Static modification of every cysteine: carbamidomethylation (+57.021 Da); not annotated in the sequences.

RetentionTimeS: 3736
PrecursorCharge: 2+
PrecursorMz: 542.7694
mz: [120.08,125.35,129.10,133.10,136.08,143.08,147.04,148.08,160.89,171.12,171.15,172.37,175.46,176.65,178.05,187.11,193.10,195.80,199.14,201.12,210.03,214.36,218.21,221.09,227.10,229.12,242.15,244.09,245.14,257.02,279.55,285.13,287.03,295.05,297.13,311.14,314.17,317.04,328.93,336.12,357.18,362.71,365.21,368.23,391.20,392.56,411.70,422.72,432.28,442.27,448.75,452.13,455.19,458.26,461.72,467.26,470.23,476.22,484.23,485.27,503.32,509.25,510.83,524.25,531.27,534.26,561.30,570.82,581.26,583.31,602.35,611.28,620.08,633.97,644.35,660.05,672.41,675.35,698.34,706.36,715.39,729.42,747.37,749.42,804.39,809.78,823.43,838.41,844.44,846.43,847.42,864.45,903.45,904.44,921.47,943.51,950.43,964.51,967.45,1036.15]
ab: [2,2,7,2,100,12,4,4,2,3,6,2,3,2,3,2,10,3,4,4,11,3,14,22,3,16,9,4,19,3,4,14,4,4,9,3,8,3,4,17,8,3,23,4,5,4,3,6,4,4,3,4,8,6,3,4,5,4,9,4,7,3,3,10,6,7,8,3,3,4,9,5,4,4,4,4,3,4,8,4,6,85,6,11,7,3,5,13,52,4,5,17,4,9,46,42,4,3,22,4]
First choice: YGDFKLNEV
Reliability: 99%
PTMs: none
Calculated mass: 1083.5237 Da
Precursor mass error: +0.5 ppm
Share of listed intensity explained: 39%
Cleavages seen: 7 of 8
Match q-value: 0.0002
From protein: 3-isopropylmalate dehydratase small subunit (leuD, A0A916KLY0)
Protein's organism: Dehalococcoides mccartyi
Neutral mass: 1083.524 Da
Ions assigned:
120.08,immonium F
136.08,immonium Y
193.10,a2+
221.09,b2+
229.12,y2-H2O+
336.12,b3+
357.18,internal-LNE
391.20,internal-DFK
484.23,b8++
485.27,internal-KLNE
534.26,precursor-NH3++
602.35,y5+
611.28,b5+
706.36,b6-H2O+
749.42,y6+
838.41,b7+
846.43,y7-H2O+
847.42,y7-NH3+
864.45,y7+
903.45,y8-H2O+
904.44,y8-NH3+
921.47,y8+
950.43,b8-NH3+
967.45,b8+

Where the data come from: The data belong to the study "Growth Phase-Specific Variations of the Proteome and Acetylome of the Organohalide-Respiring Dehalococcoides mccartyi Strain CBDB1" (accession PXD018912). Organism(s): Dehalococcoides mccartyi CBDB1. The sample: strain: CBDB1; material: cells; medium: carbonate-buffered synthetic medium with acetate, hydrogen and 1,2,3-trichlorobenzene. Digested with trypsin.